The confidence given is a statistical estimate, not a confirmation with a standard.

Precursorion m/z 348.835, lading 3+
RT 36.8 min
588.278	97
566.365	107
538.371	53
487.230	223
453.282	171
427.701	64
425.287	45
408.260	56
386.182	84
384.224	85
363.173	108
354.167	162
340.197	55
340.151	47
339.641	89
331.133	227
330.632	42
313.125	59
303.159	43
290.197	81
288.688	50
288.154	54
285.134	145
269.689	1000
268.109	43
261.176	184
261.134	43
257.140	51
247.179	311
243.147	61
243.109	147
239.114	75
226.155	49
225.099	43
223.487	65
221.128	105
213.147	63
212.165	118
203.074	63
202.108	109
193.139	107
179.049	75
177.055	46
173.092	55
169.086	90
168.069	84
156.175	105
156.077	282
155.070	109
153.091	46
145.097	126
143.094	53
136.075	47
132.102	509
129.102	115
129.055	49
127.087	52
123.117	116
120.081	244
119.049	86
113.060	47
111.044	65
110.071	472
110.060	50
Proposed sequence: ATFHTPFSH - confident, 99%
Chemical formula: C49H65N13O13; Monoisotopic mass: 1043.4825 Da; Matched intensity: 27%; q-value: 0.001; From protein: Enoyl-CoA delta isomerase 2 (ECI2, O75521); Protein positions: 266-274; Order not fixed by the main ion series: A1-T2, P6-F7
Fragment matches: 110.071 immonium H, 120.081 immonium F, 145.097 a2, 156.077 y1, 173.092 b2, 225.099 y2-H2O, 243.109 y2, 354.167 y6-H2O++, 363.173 y6++, 386.182 internal TFH, 427.701 y7-H2O++, 487.230 y4, 588.278 y5

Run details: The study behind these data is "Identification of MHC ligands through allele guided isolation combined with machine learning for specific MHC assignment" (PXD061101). Origin (species): Homo sapiens. The study tests how the acetonitrile concentration used to elute MHC class I ligands from C18 cartridges changes which ligands are recovered, including modified peptides and allele-specific ligands. Immunoprecipitated MHC eluates from one cell line lysate were split and eluted with 5%, 20%, 35%, 50% acetonitrile or a sequential mix. The data also support a new MHC class I ligand prediction algorithm. Recorded for this sample: strain: LP-1; material: cell line MHC class I immunopeptides; extract: 35% acetonitrile C18 elution. These peptides were analyzed without prior protease digestion. Fragment spectra were generated by HCD and measured on Q Exactive.